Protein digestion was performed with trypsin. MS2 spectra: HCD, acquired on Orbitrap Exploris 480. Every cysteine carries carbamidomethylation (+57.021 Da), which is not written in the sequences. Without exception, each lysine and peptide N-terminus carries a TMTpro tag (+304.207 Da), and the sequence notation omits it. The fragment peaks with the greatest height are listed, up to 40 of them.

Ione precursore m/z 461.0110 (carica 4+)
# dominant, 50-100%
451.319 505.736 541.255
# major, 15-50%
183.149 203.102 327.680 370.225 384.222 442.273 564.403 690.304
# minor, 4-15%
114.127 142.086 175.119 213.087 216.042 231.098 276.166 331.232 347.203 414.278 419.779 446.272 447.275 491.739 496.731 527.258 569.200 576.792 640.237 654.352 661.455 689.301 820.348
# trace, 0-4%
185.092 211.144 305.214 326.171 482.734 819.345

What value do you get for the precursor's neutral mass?
Multiplying (m/z − 1.00728) by 4 gives a neutral mass of 1840.015 Da.

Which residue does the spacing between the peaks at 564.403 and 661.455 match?
Delta = 97.052; match: proline (P) (residue mass 97.053).

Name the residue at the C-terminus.
Lysine, K.

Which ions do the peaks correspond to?
451.32	y1
564.40	y2
661.46	y3
331.23	y3^2
442.27	b1
654.35	b3
327.68	b3^2
384.22	b4^2
505.74	b5^2
541.26	b6^2
496.73	b5-H2O^2
414.28	a1
183.15	int PI-CO
185.09	int PD-CO
211.14	int PI
213.09	int PD
326.17	int PDI
569.20	int PDIY[+79.9663]
640.24	int PDIY[+79.9663]A
216.04	Y(ph) immonium
305.21	intact tag

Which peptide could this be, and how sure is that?
HPDIY[+79.9663]AVPIK
Certainty: very strong, 99%
Other candidates: nothing close

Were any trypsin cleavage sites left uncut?
Missed sites: 0.

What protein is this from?
Tight junction protein 2 (TJP2, Q9UDY2), residues 1114 to 1123.

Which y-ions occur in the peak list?
y1, y2 and y3.

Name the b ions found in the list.
b1, b3, b4, b5 and b6.